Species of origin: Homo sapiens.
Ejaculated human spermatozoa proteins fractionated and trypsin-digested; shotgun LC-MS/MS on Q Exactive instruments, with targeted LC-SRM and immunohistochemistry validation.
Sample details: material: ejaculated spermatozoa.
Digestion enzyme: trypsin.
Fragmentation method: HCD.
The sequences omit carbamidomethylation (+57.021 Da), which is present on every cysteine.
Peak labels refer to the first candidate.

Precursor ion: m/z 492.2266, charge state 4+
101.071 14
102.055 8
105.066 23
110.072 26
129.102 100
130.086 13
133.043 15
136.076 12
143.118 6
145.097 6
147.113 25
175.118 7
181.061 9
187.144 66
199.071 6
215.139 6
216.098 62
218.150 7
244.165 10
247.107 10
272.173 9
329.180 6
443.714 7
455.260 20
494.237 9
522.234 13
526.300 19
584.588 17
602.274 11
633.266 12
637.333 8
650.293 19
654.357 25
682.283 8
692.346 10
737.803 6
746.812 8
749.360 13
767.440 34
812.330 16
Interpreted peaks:
m/z 129.10: y(1)-H2O
m/z 187.14: a(2)
m/z 110.07: imm(H)
m/z 147.11: y(1)
m/z 650.29: y(6)
m/z 584.59: y(15) 3+
m/z 812.33: y(14) 2+
m/z 133.04: imm(C(cam))
m/z 101.07: imm(Q)
m/z 130.09: y(1)-NH3
m/z 749.36: y(7)
m/z 522.23: y(5)
m/z 633.27: y(6)-NH3
m/z 602.27: y(11) 2+
m/z 494.24: y(9) 2+
m/z 682.28: y(12) 2+
m/z 746.81: y(13) 2+
m/z 102.06: imm(E)
m/z 443.71: y(8) 2+
m/z 218.15: y(2)
m/z 215.14: b(2)
m/z 737.80: y(13)-H2O 2+
Candidate sequences:
  TLKMECSETHVQGSCAK | very strong
Modifications: only the fixed ones; Chemical formula: C78H132N24O29S3; Calculated mass: 1964.8754 Da; Error: +1.0 ppm; Matched intensity: 60%; Backbone bonds with an ion: 12 of 16; From protein: Leucine-rich repeat-containing protein 37B (LRRC37B, Q96QE4); Residues: 825-841